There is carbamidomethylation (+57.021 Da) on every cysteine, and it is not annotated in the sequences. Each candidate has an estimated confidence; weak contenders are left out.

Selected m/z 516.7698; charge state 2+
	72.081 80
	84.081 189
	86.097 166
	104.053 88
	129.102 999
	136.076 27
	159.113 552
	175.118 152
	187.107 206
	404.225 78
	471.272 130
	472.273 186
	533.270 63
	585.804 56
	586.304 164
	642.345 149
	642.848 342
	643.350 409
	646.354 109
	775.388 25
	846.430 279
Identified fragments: y1 = 175.12 | y4 = 404.23 | y5 = 533.27 | y6 = 646.35 | y7 = 775.39 | y8 = 846.43 | b2 = 187.11 | a2 = 159.11 | immonium V = 72.08 | immonium L/I = 86.10
Rank 1: SVAELEAASR (99%)
Mods: none
Formula: C42H73N13O17
Calculated mass: 1031.5247 Da
Bond coverage: 6 of 9
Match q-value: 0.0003
Residues whose order the peaks leave open: S1-V2, A7-S9

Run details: Organism(s): Pseudomonas putida KT2440. Experimental condition: strain: PaW85 (KT2440 isogenic); material: whole cells; genotype: rluA deletion; medium: M9 glucose + casamino acids; time: mid-log phase. Proteins were cut into peptides with trypsin. The data come from LTQ Orbitrap XL.